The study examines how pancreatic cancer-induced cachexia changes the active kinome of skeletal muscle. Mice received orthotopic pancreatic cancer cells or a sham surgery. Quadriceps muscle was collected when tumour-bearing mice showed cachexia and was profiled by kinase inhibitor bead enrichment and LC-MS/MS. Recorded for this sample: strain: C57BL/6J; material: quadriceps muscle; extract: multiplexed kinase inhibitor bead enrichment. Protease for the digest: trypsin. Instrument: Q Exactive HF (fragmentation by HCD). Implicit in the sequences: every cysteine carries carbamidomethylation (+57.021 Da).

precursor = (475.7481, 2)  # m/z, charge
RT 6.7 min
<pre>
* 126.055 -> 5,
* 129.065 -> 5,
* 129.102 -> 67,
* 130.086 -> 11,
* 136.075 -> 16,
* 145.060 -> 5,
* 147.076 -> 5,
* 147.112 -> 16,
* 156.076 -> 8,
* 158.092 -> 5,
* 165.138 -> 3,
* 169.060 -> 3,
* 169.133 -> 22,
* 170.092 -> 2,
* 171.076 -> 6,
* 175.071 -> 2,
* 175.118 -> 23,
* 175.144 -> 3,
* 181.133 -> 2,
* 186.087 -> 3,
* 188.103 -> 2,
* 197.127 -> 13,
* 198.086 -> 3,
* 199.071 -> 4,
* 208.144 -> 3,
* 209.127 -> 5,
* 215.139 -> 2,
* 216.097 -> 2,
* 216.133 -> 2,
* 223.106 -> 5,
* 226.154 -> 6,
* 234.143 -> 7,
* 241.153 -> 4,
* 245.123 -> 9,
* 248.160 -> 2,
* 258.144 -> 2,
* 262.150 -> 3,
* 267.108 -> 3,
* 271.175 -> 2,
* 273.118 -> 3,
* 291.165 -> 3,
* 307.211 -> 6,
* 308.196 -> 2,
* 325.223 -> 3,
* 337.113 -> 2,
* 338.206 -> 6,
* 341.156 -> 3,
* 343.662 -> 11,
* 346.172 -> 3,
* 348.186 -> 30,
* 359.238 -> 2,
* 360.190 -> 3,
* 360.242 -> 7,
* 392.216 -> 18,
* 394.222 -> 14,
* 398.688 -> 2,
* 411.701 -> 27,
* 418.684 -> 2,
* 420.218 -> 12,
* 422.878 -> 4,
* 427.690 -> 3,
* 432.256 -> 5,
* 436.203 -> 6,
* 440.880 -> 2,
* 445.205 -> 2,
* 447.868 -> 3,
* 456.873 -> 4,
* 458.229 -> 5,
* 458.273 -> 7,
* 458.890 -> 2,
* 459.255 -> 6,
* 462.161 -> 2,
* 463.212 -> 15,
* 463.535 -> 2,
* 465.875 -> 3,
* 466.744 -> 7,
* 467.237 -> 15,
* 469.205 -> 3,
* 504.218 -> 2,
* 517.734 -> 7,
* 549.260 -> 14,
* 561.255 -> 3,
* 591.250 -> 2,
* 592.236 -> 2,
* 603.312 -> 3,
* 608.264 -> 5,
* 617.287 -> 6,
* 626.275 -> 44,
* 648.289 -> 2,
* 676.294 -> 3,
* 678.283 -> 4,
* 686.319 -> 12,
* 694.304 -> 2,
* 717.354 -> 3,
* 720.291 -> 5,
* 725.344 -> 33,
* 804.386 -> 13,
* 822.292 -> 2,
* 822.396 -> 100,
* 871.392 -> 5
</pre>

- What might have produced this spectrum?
  KPVYDGGSK
Certainty: very strong

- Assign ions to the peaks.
  129.10,y(1)-H2O
130.09,y(1)-NH3
136.08,imm. Y
145.06,int. GS
147.11,y(1)
169.13,int. PV-CO
197.13,int. PV
208.14,b(2)-H2O
209.13,b(2)-NH3
216.13,y(2)-H2O
223.11,y(5)-H2O++
226.15,b(2)
234.14,y(2)
291.17,y(3)
307.21,b(3)-H2O
308.20,b(3)-NH3
325.22,b(3)
348.19,y(4)
360.19,int. PVY
411.70,y(8)++
445.21,y(5)-H2O
463.21,y(5)
466.74,p-H2O++
467.24,p-NH3++
603.31,b(5)
608.26,y(6)-H2O
626.28,y(6)
717.35,b(7)
725.34,y(7)
804.39,b(8)
822.40,y(8)
Probable co-eluting peptide: QSSSYGQHESASR, 3+, precursor 475.21. Ions: y(1) 175.12, b(2) 216.10, y(2) 262.15, y(4) 420.22, y(5) 549.26, y(6) 686.32, y(8) 871.39